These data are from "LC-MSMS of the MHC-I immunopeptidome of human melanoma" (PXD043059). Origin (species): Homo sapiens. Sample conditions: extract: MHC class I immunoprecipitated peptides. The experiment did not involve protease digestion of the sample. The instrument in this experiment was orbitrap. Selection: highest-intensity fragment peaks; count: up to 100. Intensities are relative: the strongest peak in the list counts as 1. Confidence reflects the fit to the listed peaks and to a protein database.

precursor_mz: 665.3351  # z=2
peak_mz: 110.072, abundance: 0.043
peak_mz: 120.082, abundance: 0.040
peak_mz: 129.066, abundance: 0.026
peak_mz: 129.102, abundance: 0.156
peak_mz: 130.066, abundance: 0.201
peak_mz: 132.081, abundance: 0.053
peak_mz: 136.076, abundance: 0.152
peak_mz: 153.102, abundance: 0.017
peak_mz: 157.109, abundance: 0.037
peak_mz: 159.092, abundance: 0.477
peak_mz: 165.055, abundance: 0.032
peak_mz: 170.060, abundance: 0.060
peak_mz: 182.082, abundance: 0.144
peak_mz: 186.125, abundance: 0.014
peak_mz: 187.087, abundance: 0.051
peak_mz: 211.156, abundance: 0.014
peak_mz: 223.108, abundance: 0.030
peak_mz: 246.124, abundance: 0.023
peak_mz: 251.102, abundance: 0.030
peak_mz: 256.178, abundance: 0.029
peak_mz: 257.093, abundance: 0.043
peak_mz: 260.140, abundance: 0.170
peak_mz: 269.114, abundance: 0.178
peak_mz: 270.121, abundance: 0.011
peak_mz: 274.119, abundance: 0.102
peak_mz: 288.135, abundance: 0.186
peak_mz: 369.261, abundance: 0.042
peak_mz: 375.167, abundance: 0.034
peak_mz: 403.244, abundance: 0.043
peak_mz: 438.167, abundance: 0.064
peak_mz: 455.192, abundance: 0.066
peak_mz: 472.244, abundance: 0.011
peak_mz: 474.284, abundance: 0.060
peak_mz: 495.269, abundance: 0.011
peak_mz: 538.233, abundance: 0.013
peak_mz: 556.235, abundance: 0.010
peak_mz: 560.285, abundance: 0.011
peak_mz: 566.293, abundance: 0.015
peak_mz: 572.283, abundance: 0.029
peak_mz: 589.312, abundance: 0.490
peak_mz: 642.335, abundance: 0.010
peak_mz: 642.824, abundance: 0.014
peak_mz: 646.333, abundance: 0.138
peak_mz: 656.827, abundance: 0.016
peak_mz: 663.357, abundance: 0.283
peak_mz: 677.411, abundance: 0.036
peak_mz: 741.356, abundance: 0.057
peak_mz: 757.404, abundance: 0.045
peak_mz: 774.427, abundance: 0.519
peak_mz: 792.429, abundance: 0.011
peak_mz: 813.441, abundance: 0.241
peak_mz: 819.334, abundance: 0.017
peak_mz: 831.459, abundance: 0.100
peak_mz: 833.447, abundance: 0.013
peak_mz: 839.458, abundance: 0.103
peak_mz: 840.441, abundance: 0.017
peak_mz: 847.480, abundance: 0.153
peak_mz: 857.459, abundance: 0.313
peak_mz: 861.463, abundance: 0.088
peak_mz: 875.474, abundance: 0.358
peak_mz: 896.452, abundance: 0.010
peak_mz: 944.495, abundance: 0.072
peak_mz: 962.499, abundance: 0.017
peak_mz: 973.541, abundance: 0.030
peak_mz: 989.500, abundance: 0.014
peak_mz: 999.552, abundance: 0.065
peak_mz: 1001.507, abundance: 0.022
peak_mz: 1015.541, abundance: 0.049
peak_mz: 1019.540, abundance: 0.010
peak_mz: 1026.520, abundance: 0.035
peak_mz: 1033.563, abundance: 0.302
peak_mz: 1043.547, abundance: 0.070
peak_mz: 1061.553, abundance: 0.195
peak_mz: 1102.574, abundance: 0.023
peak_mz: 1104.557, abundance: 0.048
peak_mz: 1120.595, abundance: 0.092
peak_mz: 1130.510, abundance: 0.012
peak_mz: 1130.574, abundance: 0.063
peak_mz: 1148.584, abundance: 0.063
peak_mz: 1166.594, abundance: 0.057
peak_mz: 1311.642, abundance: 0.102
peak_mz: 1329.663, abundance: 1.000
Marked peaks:
182.082  y1+
269.114  y2+
455.192  y3+
556.235  y4+
741.356  y6+
256.178  b2+
403.244  b3+
474.284  b4+
589.312  b5+
646.333  b6+
774.427  b7+
875.474  b8+
1061.553  b9+
1148.584  b10+
251.102  y2-H2O+
538.233  y4-H2O+
572.283  b5-NH3+
757.404  b7-NH3+
857.459  b8-H2O+
1043.547  b9-H2O+
1130.574  b10-H2O+
847.480  a8+
1033.563  a9+
1120.595  a10+
656.827  precursor-NH3++
1329.663  precursor+
186.125  internal GK
246.124  internal WS-CO
260.140  internal TW-CO
274.119  internal WS
288.135  internal TW
375.167  internal TWS
120.082  immonium F
136.076  immonium Y
159.092  immonium W
Assignment: RVFADGKTWSY (near certain, 99%)
Mods: none; Chemical formula: C62H88N16O17; Calculated mass: 1328.6513 Da; Mass error: +3.2 ppm; Matched intensity: 70%; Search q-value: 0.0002; Organism: Homo sapiens; Measured neutral mass: 1328.656 Da; Residues the ladder does not order: R1-V2